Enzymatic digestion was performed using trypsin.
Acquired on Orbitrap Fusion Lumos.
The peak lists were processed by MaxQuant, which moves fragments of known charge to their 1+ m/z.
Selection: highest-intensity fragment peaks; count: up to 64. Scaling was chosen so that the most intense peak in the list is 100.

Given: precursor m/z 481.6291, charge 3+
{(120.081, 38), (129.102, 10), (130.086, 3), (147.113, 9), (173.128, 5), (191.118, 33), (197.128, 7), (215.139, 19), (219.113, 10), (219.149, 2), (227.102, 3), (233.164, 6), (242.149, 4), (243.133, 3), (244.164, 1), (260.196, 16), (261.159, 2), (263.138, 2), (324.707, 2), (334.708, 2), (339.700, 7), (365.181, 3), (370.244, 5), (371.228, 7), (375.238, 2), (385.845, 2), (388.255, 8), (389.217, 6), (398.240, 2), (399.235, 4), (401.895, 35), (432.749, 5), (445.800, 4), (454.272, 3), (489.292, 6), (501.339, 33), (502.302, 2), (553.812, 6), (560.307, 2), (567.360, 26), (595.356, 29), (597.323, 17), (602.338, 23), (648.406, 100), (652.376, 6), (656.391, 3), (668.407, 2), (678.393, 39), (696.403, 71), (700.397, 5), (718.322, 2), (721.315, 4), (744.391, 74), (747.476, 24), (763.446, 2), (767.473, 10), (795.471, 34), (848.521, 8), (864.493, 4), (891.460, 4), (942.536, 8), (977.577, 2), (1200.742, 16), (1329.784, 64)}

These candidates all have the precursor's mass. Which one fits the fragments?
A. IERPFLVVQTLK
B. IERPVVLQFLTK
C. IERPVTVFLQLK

C, peptide IERPVTVFLQLK.

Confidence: 99%
Assigned peaks:
| m/z | ion |
|---|---|
| 120.08 | Imm-F |
| 129.10 | y1-18 |
| 130.09 | y1-17 |
| 147.11 | y1 |
| 191.12 | b3-18(2+) |
| 197.13 | int PV |
| 215.14 | a2 |
| 233.16 | int FL-28 |
| 242.15 | int LQ |
| 243.13 | b2 |
| 260.20 | y2 |
| 261.16 | int FL |
| 324.71 | y5(2+) |
| 339.70 | b6-18(2+) |
| 370.24 | y3-18 |
| 371.23 | y3-17 |
| 388.26 | y3 |
| 389.22 | int FLQ |
| 398.24 | b7(2+) |
| 399.24 | b3 |
| 501.34 | y4 |
| 502.30 | int FLQL |
| 567.36 | a5 |
| 595.36 | b5 |
| 648.41 | y5 |
| 656.39 | y11-18(2+) |
| 668.41 | a6 |
| 678.39 | b6-18 |
| 696.40 | b6 |
| 747.48 | y6 |
| 767.47 | a7 |
| 795.47 | b7 |
| 848.52 | y7 |
| 942.54 | b8 |
| 1200.74 | y10 |
| 1329.78 | y11 |